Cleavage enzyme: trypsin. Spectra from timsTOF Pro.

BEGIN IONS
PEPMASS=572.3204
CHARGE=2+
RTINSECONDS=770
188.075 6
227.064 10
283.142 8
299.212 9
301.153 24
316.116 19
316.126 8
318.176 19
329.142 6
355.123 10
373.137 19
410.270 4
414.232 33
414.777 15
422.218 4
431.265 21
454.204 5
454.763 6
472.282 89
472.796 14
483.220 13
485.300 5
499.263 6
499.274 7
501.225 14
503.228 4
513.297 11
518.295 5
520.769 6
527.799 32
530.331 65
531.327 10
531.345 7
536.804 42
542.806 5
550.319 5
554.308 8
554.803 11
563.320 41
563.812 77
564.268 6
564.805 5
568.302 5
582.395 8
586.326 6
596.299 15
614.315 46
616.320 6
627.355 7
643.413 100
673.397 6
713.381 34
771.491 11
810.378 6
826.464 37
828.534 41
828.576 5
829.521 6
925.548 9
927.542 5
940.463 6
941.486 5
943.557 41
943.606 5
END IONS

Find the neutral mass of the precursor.
Mass (neutral) 1142.626 Da, computed as (m/z − 1.00728) × 2.

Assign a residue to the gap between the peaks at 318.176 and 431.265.
The gap comes to 113.089. The residue that fits is leucine or isoleucine (L/I), residue mass 113.084.

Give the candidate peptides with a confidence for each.
#1 AEN(deam)GKLVINGK: 99%

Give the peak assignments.
301.153 y3-NH3; 316.116 b3; 318.176 y3; 355.123 b4-H2O; 373.137 b4; 414.232 y4-NH3; 414.777 y8(2+); 431.265 y4; 472.282 y9(2+); 483.220 b5-H2O; 499.274 b10(2+); 501.225 b5; 513.297 y5-NH3; 527.799 y10-H2O(2+); 530.331 y5; 536.804 y10(2+); 563.320 p-H2O(2+); 563.812 p-NH3(2+); 596.299 b6-H2O; 614.315 b6; 643.413 y6; 713.381 b7; 826.464 b8; 828.534 y8; 943.557 y9

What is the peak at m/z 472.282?
That peak, m/z 472.282, is y9(2+): the last 9 residues (NGKLVINGK), charge 2+.

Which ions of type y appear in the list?
y3, y4, y5, y6, y8, y9 and y10.

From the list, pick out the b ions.
b3, b4, b5, b6, b7, b8 and b10.